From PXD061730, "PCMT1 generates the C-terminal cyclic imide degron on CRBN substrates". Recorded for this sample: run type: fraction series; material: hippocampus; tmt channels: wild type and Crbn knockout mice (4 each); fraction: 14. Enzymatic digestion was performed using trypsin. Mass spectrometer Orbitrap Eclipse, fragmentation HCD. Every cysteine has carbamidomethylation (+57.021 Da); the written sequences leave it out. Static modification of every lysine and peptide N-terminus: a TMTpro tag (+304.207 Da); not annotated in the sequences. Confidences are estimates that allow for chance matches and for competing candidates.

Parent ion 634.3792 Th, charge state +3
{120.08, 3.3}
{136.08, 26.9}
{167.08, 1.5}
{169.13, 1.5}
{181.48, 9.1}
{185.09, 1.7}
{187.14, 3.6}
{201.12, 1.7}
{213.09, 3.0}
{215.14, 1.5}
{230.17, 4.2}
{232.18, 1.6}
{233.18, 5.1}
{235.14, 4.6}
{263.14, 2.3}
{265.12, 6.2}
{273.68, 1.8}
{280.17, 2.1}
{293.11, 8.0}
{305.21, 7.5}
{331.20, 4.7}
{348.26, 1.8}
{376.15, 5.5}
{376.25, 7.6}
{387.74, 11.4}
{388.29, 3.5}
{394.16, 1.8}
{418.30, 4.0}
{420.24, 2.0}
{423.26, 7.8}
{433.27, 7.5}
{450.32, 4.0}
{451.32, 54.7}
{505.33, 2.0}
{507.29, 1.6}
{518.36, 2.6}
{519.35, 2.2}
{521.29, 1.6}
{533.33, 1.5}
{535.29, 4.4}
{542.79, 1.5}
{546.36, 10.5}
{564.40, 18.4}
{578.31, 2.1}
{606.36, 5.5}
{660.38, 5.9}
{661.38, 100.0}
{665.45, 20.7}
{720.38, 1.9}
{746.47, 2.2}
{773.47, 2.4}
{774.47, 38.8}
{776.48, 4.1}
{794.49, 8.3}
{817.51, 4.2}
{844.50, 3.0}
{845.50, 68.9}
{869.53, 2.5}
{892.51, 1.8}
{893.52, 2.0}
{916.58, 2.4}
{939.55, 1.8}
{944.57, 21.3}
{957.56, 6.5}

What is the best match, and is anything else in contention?
AGIDLAVYETLK
Match confidence: near certain, 99%

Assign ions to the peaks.
  136.08 imm. Y
  187.14 int(TL-CO)
  215.14 int(TL)
  235.14 int(VY-CO)
  263.14 int(VY)
  265.12 int(YE-CO)
  293.11 int(YE)
  305.21 tag ion
  348.26 a1
  376.15 int(YET-H2O)
  376.25 b1
  394.16 int(YET)
  433.27 b2
  451.32 y1
  518.36 a3
  546.36 b3
  564.40 y2
  661.38 b4
  665.45 y3
  746.47 a5
  774.47 b5
  776.48 y4-H2O
  794.49 y4
  817.51 a6
  845.50 b6
  916.58 a7
  939.55 y5-H2O
  944.57 b7
  957.56 y5